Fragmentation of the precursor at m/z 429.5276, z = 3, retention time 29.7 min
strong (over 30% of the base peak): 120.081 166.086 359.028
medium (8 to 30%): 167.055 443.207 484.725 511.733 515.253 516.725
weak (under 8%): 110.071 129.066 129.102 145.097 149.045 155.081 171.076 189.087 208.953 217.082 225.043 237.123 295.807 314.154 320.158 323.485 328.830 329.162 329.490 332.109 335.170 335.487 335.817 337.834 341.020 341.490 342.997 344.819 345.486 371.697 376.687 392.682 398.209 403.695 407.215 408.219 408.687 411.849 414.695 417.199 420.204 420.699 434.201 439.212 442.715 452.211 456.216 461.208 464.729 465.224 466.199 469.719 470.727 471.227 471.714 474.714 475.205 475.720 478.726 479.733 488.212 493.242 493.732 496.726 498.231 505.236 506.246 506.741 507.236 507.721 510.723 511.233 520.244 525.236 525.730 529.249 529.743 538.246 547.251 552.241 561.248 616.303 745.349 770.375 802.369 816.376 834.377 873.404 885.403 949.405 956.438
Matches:
1. TDDRKEGM[Oxidation]TAF, very high, 99%
Molecular formula: C52H83N15O21S
Explained intensity: 32%
Bond coverage: 9 of 10
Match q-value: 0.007
Species: Homo sapiens
Observed mass: 1285.561 Da
Fragment annotation:
120.081  immonium F
166.086  y1
189.087  a2
217.082  b2
237.123  y2
320.158  y3-H2O
332.109  b3
392.682  b7-H2O 2+
466.199  b8-H2O 2+
469.719  y8-NH3 2+
475.205  b8 2+
488.212  b4
516.725  b9-H2O 2+
525.730  b9 2+
552.241  b10-H2O 2+
561.248  b10 2+
616.303  b5
745.349  b6
802.369  b7
885.403  b8-CH4SO
949.405  b8

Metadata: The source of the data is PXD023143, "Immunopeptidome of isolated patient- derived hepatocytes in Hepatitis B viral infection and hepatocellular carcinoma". Organism: Homo sapiens. Conditions of this sample: extract: HLA-I bound peptides (immunoprecipitation). Was there a digestion step? No, the peptides were measured without protease treatment. Precursors were fragmented using HCD; instrument: Orbitrap Fusion Lumos.